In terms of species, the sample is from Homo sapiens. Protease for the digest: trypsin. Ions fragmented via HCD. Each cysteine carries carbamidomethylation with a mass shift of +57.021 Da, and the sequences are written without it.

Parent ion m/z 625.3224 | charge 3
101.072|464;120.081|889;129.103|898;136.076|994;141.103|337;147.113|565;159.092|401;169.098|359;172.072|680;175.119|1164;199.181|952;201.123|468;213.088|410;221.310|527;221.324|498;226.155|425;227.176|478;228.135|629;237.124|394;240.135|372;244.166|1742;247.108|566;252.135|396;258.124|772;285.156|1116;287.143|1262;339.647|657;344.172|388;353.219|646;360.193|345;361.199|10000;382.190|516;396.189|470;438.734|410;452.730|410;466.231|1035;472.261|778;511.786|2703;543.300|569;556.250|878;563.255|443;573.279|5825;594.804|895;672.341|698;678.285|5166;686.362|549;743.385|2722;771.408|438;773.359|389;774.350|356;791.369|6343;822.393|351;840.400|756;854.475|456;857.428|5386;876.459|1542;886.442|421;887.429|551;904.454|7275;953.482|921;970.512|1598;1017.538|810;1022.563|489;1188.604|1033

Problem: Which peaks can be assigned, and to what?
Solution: a1 101.072, imm Y 136.076, imm W 159.092, internal NG 172.072, y1 175.119, internal IL-CO 199.181, internal PD 213.088, internal IL 227.176, internal IN 228.135, internal ING 285.156, y4 2+ 287.143, b5 2+ 339.647, y2-NH3 344.172, y2 361.199, b6 2+ 396.189, b7 2+ 452.730, y4-NH3 556.250, b4 563.255, y4 573.279, b10 2+ 594.804, b5 678.285, y5 686.362, y6 743.385, b6-H2O 773.359, b6-NH3 774.350, b6 791.369, y7-NH3 840.400, y7 857.428, a7 876.459, b7-H2O 886.442, b7-NH3 887.429, b7 904.454, y8-NH3 953.482, y8 970.512, b8 1017.538, b10 1188.604

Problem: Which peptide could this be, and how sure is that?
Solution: QRYDDILINGLPDWR
Conf.: 0.99

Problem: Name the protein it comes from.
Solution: DnaJ homolog subfamily C member 1 (DNAJC1, Q96KC8), residues 123 to 137.